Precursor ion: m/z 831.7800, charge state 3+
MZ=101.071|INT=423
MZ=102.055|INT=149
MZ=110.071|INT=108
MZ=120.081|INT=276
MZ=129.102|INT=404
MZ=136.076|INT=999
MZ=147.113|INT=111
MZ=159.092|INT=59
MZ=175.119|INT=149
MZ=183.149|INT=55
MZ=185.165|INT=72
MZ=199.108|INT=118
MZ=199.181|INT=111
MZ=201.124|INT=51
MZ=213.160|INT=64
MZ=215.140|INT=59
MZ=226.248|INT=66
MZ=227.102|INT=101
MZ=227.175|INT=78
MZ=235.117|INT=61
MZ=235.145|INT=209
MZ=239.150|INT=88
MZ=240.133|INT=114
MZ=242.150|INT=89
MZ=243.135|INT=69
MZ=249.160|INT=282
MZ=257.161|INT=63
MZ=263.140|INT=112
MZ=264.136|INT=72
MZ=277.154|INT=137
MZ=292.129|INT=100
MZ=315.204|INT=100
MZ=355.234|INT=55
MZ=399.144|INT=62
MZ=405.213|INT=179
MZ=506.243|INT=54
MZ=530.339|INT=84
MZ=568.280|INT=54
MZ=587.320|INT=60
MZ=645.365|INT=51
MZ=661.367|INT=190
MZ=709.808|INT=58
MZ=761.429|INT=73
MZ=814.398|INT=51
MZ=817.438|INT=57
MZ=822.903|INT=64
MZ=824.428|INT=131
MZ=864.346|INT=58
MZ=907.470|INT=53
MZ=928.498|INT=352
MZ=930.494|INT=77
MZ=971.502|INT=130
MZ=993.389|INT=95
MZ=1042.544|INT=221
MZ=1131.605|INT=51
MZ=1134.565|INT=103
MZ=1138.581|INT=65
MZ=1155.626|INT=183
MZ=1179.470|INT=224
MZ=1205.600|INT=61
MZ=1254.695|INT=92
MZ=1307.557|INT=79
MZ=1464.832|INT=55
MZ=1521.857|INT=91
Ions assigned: y1 +R (175.119); y4 +QVK (530.339); y5 +D (645.365); y7 +PW (928.498); y8 +N (1042.544); y9 +L (1155.626); y10 +V (1254.695); y12 +PI (1464.832); y13 +G (1521.857); y13²⁺ (761.429); b2 +YL (277.154); b3 +Q (405.213); b4 +Y (568.280); y4-NH3²⁺ (257.161); a2 (249.160); Q immonium (101.071); Y immonium (136.076); W immonium (159.092)
Peptide matches:
1. YLQYLYQGPIVLNPWDQVKR: very high, 99%
PTMs: none
Precursor mass error: -1.4 ppm
Share of listed intensity explained: 43%
Peptide ends: one end was not made by the enzyme

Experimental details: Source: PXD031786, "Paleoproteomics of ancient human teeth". The sample analysed here came from Homo sapiens. Experimental condition: material: ancient tooth. The digestion used trypsin. The mass spectrometer was Orbitrap Exploris 480.